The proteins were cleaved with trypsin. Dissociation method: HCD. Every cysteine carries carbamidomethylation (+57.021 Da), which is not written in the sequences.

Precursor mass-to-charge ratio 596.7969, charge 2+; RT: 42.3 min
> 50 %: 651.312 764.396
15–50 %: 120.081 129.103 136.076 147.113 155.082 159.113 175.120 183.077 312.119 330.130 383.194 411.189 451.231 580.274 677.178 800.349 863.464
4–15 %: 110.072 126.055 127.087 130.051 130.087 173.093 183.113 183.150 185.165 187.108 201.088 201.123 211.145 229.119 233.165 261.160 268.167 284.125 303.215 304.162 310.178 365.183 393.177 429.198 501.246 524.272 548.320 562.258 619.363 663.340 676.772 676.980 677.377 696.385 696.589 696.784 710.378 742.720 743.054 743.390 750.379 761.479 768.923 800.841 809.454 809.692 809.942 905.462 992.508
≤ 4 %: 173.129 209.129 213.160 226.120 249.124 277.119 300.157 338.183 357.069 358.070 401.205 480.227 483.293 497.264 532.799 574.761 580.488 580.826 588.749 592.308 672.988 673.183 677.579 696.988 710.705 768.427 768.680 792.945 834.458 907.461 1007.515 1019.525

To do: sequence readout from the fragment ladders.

The precursor, m/z 596.7969 with charge state 2+, has neutral mass 1191.579 Da.

y series (read from the C-terminus; start 19.018, water plus a proton):
y1 175.120: +156.102 = R
y2 304.162: +129.042 = E
y3 451.231: +147.069 = F
y4 580.274: +129.043 = E
y5 651.312: +71.038 = A
y6 764.396: +113.084 = L/I
y7 863.464: +99.068 = V
y8 992.508: +129.044 = E
Final y -> MH+: 200.08 = perhaps A + E (order unknown)

For the b series, read from the N-terminus and start from a proton (1.007):
b2 201.088: +200.081 = perhaps A + E (order unknown)
b3 330.130: +129.042 = E
b4 429.198: +99.068 = V

Partial sequence: {200.081}EVLAEFER. Each L may be isoleucine.

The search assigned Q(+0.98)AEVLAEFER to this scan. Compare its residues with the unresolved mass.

The gap of 200.081 is Q(+0.98)A, calculated 200.080.
Calculated mass 1191.577 Da; observed 1191.579 Da.

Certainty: 99%
Assigned peaks: 175.120 = y1 +R | 304.162 = y2 +E | 451.231 = y3 +F | 580.274 = y4 +E | 651.312 = y5 +A | 764.396 = y6 +L | 863.464 = y7 +V | 992.508 = y8 +E | 201.088 = b2 +Q(+0.98)A | 330.130 = b3 +E | 429.198 = b4 +V | 562.258 = y4-H2O | 183.077 = b2-H2O | 312.119 = b3-H2O | 411.189 = b4-H2O | 524.272 = b5-H2O | 173.093 = a2 | 401.205 = a4 | 185.165 = internal-VL-CO | 201.123 = internal-EV-CO | 213.160 = internal-VL | 229.119 = internal-EV | 249.124 = internal-EF-CO | 277.119 = internal-EF | 300.157 = internal-AEV | 120.081 = immonium F